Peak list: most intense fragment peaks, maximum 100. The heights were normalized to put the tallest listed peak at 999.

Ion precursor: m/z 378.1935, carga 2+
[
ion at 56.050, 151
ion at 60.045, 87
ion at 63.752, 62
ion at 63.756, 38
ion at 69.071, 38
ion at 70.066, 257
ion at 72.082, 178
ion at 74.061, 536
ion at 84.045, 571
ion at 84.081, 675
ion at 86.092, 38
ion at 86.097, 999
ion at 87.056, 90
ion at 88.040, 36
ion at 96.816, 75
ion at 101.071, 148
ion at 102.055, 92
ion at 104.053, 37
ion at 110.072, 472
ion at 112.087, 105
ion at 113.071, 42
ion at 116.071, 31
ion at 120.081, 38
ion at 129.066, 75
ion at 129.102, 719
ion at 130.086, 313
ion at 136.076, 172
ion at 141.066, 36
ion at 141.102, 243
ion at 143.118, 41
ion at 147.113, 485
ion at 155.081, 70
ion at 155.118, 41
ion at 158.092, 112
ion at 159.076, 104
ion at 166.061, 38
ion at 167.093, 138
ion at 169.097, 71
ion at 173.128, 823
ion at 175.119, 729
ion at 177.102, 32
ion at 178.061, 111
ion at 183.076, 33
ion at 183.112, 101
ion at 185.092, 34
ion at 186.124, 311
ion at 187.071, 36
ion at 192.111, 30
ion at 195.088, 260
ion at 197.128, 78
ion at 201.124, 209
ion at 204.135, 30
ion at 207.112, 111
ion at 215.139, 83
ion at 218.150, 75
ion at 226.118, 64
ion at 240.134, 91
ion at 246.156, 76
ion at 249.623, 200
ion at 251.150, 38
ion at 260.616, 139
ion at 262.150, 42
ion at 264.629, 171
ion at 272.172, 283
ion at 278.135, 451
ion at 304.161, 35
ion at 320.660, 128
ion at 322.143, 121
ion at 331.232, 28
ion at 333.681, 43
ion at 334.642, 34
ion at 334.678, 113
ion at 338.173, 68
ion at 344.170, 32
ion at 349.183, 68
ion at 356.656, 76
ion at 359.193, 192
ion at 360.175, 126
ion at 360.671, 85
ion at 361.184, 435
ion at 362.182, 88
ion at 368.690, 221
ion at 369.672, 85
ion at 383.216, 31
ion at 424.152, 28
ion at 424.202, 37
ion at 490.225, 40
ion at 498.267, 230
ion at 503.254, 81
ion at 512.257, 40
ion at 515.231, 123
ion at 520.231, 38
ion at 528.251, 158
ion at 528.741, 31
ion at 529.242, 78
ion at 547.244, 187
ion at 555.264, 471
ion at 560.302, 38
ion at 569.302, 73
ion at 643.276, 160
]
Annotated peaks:
175.119  y1 +R
304.161  y2 +E
361.184  y3 +G
249.623  y4++ +H
555.264  y5 +G
278.135  y5++
334.678  y6++ +L
201.124  b2 +SL
158.092  y1-NH3
183.112  b2-H2O
240.134  b3-H2O
60.045  a1
173.128  a2
84.045  E-H2O immonium
86.097  L/I immonium
102.055  E immonium
110.072  H immonium
112.087  R-NH3 immonium
Top candidate: SLGHGER
ID confidence: 0.99
Chemical formula: C30H50N12O11
Calculated monoisotopic mass: 754.3722 Da
Mass error: +0.3 ppm
Matched intensity: 38%
Neutral mass: 754.372 Da
Residues whose order the peaks leave open: none

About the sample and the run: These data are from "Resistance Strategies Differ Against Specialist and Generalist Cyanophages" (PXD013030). Protein cleavage by trypsin. Mass spectrometer Q Exactive, fragmentation HCD.